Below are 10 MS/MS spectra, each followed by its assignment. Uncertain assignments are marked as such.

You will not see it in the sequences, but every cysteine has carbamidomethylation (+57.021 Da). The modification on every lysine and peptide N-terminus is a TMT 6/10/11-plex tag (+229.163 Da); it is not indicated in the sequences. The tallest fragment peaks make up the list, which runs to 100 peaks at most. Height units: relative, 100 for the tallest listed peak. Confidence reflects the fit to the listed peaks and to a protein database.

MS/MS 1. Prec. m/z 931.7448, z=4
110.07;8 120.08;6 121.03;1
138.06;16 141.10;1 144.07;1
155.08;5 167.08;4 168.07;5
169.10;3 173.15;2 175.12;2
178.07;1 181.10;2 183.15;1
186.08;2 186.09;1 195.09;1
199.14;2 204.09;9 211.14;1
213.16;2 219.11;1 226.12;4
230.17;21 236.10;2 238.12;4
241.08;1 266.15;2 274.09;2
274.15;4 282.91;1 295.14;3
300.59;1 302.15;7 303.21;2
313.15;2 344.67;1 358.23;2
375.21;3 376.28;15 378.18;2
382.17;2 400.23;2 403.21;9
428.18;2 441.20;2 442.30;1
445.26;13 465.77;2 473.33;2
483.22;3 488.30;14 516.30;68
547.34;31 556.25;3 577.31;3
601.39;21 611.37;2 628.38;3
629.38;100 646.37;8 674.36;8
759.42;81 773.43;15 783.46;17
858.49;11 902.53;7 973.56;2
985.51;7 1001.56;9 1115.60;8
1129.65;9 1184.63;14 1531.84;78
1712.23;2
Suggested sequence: AGSALPGFANS[Phospho]PAGSTSVVLVPPAHGTLVPDGNK
Estimated probability: 0.75
Alternatives: AGSALPGFANSPAGS[Phospho]TSVVLVPPAHGTLVPDGNK (confidence 0.05); AGSALPGFANSPAGSTS[Phospho]VVLVPPAHGTLVPDGNK (confidence 0.05)
Protein: Protein transport protein Sec16A (SEC16A, O15027)
Fragment matches (best match):
immonium H 110.07
immonium F 120.08
internal-PA-CO 141.10
internal-PG 155.08
internal-PA 169.10
internal-LP-CO 183.15
internal-AN 186.09
internal-HG 195.09
internal-VV 199.14
internal-LP 211.14
internal-VL 213.16
internal-FA 219.11
internal-PAG 226.12
intact tag 230.17
internal-PPA 266.15
internal-PGF 302.15
internal-PAGS 313.15
b2+ 358.23
y1+ 376.28
internal-PPAH 403.21
b3+ 445.26
a4+ 488.30
b4+ 516.30
y3+ 547.34
internal-PAHGTL 577.31
a5+ 601.39
b5-H2O+ 611.37
b5+ 629.38
y5+ 759.42
b7+ 783.46
y6+ 858.49
a9+ 973.56
b9+ 1001.56
b10+ 1115.60
y9+ 1129.65
b11-H3PO4+ 1184.63
y13+ 1531.84

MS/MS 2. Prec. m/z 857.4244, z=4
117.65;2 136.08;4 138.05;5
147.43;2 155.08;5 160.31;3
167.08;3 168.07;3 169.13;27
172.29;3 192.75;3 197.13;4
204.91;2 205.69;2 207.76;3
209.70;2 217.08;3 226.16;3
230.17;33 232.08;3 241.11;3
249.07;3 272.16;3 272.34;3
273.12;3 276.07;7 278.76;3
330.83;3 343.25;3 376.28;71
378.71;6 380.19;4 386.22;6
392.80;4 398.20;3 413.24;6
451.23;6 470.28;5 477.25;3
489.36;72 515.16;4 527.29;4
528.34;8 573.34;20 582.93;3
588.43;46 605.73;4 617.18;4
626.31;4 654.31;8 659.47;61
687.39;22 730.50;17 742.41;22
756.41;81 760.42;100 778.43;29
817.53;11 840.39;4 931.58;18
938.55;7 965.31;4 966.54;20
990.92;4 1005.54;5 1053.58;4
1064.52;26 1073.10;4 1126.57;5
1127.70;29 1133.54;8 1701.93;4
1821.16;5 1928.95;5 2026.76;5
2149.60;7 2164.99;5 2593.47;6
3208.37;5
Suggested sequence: TLENS[Phospho]PISSCDTSDTEGPVPVNSAAVLK
Estimated probability: 0.90
PTMs: phosphorylation on S5; Error: +0.2 ppm; Share of listed intensity explained: 62%; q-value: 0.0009; Protein: Actin filament-associated protein 1 (AFAP1, Q8N556)
Fragment matches:
internal-GP 155.08
internal-PV-CO 169.13
internal-PV 197.13
internal-DT 217.08
intact tag 230.17
internal-NSA 273.12
internal-CD 276.07
y1+ 376.28
internal-PVNS 398.20
y2+ 489.36
b3+ 573.34
y3+ 588.43
y4+ 659.47
b4+ 687.39
y5+ 730.50
b5-H3PO4+ 756.41
y6+ 817.53
y7+ 931.58
b7-H3PO4+ 966.54
b8-H3PO4+ 1053.58
b7+ 1064.52
y9+ 1127.70
b8-H2O+ 1133.54

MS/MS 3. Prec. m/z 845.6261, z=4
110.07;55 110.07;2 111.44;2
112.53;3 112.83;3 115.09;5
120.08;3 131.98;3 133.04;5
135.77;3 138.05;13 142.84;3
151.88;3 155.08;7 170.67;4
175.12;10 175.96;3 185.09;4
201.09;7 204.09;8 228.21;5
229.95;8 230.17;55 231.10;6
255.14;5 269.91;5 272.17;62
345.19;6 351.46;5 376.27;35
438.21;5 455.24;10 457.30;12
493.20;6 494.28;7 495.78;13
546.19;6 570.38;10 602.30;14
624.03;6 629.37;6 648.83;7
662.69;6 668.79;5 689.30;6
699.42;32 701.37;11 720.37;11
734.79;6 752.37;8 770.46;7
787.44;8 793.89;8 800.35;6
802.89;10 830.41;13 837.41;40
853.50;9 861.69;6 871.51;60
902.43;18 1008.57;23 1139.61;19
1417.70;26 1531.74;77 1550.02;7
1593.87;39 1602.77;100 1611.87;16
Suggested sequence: NIIEATHMYDNAAEACSTTEEVFNS[Phospho]PR
Estimated probability: 0.99
PTMs: phosphorylation on S25; Error: +0.5 ppm; Share of listed intensity explained: 67%; Protein: Rho GTPase-activating protein 35 (ARHGAP35, Q9NRY4)
Fragment matches:
immonium H 110.07
immonium F 120.08
immonium C(cam) 133.04
y1+ 175.12
internal-EA 201.09
intact tag 230.17
internal-TE 231.10
y2-NH3+ 255.14
y2+ 272.17
y4-H3PO4+ 455.24
b2+ 457.30
b7-H2O++ 495.78
b3+ 570.38
y5-H3PO4+ 602.30
b4+ 699.42
y6-H3PO4+ 701.37
b5+ 770.46
y7-H3PO4+ 830.41
b13++ 837.41
b6-H2O+ 853.50
b6+ 871.51
b7+ 1008.57
b8+ 1139.61
b10+ 1417.70
b11+ 1531.74
b12+ 1602.77

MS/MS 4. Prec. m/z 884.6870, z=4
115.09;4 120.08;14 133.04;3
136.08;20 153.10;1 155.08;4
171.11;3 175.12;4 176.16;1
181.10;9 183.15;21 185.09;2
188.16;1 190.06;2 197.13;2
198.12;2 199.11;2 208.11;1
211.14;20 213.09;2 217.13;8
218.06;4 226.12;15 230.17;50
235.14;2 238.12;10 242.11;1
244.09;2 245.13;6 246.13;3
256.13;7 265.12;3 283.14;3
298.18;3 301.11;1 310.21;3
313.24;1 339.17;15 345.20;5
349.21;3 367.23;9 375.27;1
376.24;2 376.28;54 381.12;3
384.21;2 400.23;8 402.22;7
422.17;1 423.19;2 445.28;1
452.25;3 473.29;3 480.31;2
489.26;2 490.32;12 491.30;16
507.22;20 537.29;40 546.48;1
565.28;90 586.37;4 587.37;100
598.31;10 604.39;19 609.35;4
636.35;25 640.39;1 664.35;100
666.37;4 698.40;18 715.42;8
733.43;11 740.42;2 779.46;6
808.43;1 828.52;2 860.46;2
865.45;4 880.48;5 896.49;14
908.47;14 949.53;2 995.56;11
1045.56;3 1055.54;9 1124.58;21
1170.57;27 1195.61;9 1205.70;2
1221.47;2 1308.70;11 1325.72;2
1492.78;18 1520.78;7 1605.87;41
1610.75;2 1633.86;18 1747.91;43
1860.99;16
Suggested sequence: DGYVPFFDPTGTIYNEGPQYGCIQPNK
Estimated probability: 0.99
PTMs: only the fixed ones; Error: +0.5 ppm; Share of listed intensity explained: 63%; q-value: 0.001; Protein: Extracellular matrix organizing protein FRAS1 (FRAS1, Q86XX4)
Fragment matches:
immonium F 120.08
immonium C(cam) 133.04
immonium Y 136.08
internal-GP 155.08
internal-PT-CO 171.11
internal-PT-H2O 181.10
internal-DP-CO 185.09
internal-GC-CO 190.06
internal-VP 197.13
internal-PQ-CO 198.12
internal-PT 199.11
internal-DP 213.09
internal-PF-CO 217.13
internal-GC 218.06
internal-PQ 226.12
intact tag 230.17
internal-PTG-H2O 238.12
internal-NE 244.09
internal-PF 245.13
internal-PTG 256.13
internal-GPQ 283.14
internal-NEG 301.11
b1+ 345.20
y1+ 376.28
internal-YGC 381.12
b2-H2O+ 384.21
b2+ 402.22
y2-NH3+ 473.29
y2+ 490.32
internal-PFFD 507.22
a3+ 537.29
b3+ 565.28
y3+ 587.37
a4+ 636.35
b4+ 664.35
y4-NH3+ 698.40
y4+ 715.42
y5+ 828.52
a6+ 880.48
b6+ 908.47
y7+ 1045.56
b7+ 1055.54
b8+ 1170.57

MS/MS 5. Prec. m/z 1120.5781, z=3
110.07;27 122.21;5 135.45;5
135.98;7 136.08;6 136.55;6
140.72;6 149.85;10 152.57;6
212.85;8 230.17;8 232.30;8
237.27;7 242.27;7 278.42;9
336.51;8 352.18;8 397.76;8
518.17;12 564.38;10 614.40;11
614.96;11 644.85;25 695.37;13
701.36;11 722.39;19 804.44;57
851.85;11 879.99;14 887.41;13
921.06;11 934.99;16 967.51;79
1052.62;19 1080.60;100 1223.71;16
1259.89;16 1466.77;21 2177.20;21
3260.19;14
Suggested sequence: DVVFNYLHATAFQGTPLAQAVEGPSENVR
Estimated probability: 0.90
PTMs: only the fixed ones; Error: -0.7 ppm; Share of listed intensity explained: 56%; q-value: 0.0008; Protein: Cytochrome b-c1 complex subunit 1, mitochondrial (UQCRC1, P31930)
Fragment matches:
immonium H 110.07
immonium Y 136.08
intact tag 230.17
b9++ 644.85
b10++ 695.37
y6+ 701.36
b11-NH3++ 722.39
b5+ 804.44
y8+ 887.41
b6+ 967.51
b7+ 1080.60
y14+ 1466.77

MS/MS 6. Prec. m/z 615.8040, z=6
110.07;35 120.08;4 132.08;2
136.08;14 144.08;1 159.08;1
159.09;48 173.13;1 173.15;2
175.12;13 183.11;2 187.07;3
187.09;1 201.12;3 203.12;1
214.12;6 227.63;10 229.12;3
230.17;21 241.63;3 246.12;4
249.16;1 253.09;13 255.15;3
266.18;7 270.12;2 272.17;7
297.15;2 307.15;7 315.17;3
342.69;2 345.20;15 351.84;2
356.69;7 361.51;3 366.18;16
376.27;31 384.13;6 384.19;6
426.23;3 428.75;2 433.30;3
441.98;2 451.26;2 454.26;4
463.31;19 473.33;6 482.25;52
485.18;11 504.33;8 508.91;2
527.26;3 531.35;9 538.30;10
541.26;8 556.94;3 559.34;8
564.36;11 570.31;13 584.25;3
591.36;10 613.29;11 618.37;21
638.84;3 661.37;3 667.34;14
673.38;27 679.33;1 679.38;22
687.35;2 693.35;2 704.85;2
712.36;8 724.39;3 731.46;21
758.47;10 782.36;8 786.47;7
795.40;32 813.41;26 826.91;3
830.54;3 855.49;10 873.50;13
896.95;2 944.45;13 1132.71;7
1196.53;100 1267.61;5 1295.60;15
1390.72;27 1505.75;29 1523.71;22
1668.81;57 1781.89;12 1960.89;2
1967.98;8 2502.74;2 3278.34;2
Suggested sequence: DHMVTMHDVLDAQWLYDNHKDESYLR
Estimated probability: 0.99
PTMs: only the fixed ones; Error: -0.1 ppm; Share of listed intensity explained: 66%; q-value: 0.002; Protein: H/ACA ribonucleoprotein complex subunit DKC1 (DKC1, O60832)
Fragment matches:
immonium H 110.07
immonium Y 136.08
internal-DA-CO 159.08
immonium W 159.09
internal-VT-CO 173.13
y1+ 175.12
internal-VT-H2O 183.11
internal-DA 187.07
internal-VT 201.12
internal-LD 229.12
intact tag 230.17
b2++ 241.63
internal-HD 253.09
b3++ 307.15
b1+ 345.20
b4++ 356.69
internal-MHD 384.13
y8+++ 426.23
y3+ 451.26
a2+ 454.26
b2+ 482.25
internal-TMHD 485.18
y4+ 538.30
b7++ 541.26
y11+++ 556.94
y7++ 570.31
b3+ 613.29
y8++ 638.84
y5+ 667.34
y9-NH3++ 687.35
b10++ 704.85
b4+ 712.36
internal-DNHK 724.39
y6+ 782.36
b5-H2O+ 795.40
b5+ 813.41
b6+ 944.45
b8+ 1196.53
a9+ 1267.61
b9+ 1295.60
y9+ 1390.72
y10+ 1505.75
b11+ 1523.71
y11+ 1668.81
y12+ 1781.89
y13+ 1967.98

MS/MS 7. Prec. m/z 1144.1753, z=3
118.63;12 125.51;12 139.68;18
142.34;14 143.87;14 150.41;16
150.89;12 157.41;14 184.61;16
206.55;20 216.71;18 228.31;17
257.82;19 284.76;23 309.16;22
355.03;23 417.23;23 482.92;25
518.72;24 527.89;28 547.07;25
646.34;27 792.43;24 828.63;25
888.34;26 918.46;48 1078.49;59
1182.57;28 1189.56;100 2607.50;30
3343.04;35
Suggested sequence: AESQCLCPSGWAGAYCDVPNVSCDIAASR
Estimated probability: 0.60
Fragment matches:
b6+ 918.46
b7+ 1078.49
y11+ 1189.56

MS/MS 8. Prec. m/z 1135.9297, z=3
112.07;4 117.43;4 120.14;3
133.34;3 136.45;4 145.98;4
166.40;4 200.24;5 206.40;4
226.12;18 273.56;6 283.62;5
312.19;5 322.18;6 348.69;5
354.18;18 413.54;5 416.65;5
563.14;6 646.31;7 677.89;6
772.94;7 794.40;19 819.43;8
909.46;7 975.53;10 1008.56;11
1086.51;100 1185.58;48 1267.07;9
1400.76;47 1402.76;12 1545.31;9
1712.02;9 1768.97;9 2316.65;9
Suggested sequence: QLYCYEVVPQQPALSPVTQCVLESVLR
Estimated probability: 0.60
Fragment matches:
internal-PQ 226.12
internal-PQQ 354.18
b4+ 794.40
y8+ 975.53
b6+ 1086.51
b7+ 1185.58
y12+ 1400.76
y16+ 1768.97

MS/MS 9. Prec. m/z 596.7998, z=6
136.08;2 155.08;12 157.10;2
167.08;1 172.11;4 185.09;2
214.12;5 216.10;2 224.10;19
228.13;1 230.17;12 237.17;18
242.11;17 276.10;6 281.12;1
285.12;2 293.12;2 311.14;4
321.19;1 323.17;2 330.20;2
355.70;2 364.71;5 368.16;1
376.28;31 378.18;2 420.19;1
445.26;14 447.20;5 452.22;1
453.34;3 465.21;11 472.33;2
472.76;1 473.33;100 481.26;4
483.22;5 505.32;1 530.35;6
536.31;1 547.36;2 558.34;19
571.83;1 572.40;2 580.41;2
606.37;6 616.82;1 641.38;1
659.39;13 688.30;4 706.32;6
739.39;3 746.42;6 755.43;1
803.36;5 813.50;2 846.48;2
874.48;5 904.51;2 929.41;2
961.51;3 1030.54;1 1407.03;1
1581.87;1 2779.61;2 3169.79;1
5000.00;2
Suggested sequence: TNLTSQSSTTNLPGSPGSPGSPGSPGS[Phospho]PGSVPK
Estimated probability: 0.25
Alternatives: TNLTSQSSTTNLPGSPGSPGSPGS[Phospho]PGSPGSVPK (confidence 0.15); TNLTSQSSTTNLPGSPGSPGS[Phospho]PGSPGSPGSVPK (confidence 0.15); TNLTSQSSTTNLPGSPGS[Phospho]PGSPGSPGSPGSVPK (confidence 0.15)
Fragment matches (best match):
internal-PG 155.08
internal-SP-CO 157.10
internal-SP-H2O 167.08
internal-SP 185.09
internal-SQ 216.10
internal-PGS-H2O 224.10
internal-NL 228.13
intact tag 230.17
y2++ 237.17
internal-PGS 242.11
y1+ 376.28
b2+ 445.26
y2+ 473.33
internal-PGSPGS 483.22
a3+ 530.35
b3+ 558.34
y3+ 572.40
b4-H2O+ 641.38
b4+ 659.39
b5+ 746.42
y6+ 813.50
a6+ 846.48
b6+ 874.48
b7+ 961.51
b8-H2O+ 1030.54

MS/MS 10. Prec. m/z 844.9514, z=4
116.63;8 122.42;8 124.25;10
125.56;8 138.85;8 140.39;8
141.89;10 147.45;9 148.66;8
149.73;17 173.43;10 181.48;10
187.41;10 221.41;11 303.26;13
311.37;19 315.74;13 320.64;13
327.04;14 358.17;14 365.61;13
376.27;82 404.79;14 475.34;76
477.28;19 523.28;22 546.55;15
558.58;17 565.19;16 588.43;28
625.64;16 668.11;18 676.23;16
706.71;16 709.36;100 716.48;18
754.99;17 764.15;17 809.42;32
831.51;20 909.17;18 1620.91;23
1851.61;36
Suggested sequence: QEDKDDLDVTELTNEDLLDQLVK via the M+1 peak
Estimated probability: 0.90
PTMs: only the fixed ones; Share of listed intensity explained: 41%
Fragment matches:
y1+ 376.27
y2+ 475.34
y3+ 588.43
b8++ 709.36
y4+ 716.48
b10++ 809.42
y5+ 831.51

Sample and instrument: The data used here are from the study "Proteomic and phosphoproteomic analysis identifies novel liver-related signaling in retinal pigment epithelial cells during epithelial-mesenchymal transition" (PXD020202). Sample: Homo sapiens. Protease for the digest: trypsin. Acquisition instrument: Q Exactive. The software merged each recognised isotope cluster into one peak at charge 1.